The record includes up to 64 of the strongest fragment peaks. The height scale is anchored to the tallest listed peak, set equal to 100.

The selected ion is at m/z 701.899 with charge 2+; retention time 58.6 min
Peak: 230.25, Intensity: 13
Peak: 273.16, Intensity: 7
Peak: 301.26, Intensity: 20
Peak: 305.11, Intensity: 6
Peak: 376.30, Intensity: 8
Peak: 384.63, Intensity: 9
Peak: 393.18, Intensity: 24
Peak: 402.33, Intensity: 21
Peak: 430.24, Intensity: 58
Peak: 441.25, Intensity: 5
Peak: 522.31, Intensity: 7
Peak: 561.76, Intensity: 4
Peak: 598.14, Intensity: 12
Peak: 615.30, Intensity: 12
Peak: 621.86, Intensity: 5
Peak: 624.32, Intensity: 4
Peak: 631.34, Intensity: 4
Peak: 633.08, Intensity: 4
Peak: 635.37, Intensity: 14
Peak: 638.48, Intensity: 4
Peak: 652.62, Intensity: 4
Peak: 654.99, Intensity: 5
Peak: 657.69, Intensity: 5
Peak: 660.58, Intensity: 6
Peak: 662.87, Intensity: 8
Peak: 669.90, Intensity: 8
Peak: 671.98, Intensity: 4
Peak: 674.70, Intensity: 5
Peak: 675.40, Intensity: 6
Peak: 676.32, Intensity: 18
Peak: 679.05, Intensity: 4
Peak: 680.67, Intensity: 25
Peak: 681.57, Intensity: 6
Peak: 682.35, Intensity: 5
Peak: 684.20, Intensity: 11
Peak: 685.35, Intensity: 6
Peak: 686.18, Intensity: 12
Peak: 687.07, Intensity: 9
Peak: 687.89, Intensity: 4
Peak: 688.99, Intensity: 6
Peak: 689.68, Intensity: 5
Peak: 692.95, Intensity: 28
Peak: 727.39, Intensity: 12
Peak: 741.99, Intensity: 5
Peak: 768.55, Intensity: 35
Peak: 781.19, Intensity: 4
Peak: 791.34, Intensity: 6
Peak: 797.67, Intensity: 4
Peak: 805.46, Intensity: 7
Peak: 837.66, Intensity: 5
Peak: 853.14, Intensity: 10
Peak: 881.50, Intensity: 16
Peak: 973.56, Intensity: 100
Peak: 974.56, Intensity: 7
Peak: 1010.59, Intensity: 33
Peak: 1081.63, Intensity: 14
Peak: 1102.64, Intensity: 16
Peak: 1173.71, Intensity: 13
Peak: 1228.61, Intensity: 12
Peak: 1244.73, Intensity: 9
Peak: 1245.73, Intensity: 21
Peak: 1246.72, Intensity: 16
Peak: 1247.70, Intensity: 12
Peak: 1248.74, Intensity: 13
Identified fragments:
393.18  y3
522.31  y4
635.37  y5
805.46  y6
973.56  y8
1102.64  y9
301.26  b1
430.24  b2
768.55  b5
881.50  b6
1010.59  b7
1081.63  b8
1228.61  b9
305.11  y2-NH3
273.16  a1
402.33  a2
692.95  prec-H2O++
974.56  y8 isotope
Peptide call: (tmt)-AEPAK(ac)IEAFR, 99%
Mods: a TMT 6/10/11-plex tag on the N-terminus and acetylation on K5 | Molecular formula: C61[13C]4H104N15[15N]O18 | Monoisotopic mass: 1401.7819 Da | Bonds covered: 8 of 9 | Organism: Homo sapiens | Neutral mass: 1401.783 Da | Order not fixed by the main ion series: P3-A4

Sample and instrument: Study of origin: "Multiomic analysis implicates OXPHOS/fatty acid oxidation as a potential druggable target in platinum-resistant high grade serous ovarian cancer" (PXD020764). Sample origin: Homo sapiens. Conditions of this sample: material: cells; health: high grade serous ovarian cancer; extract: acetyl-lysine peptide enrichment (acetylome); multiplexed conditions: cell line pairs (platinum-sensitive and resistant), carboplatin 8 h, 24 h or vehicle, plus bridge channel. Proteins were proteolysed with trypsin. These are CID spectra acquired on Orbitrap Fusion. The fragment scans are low resolution (about ±0.5 m/z).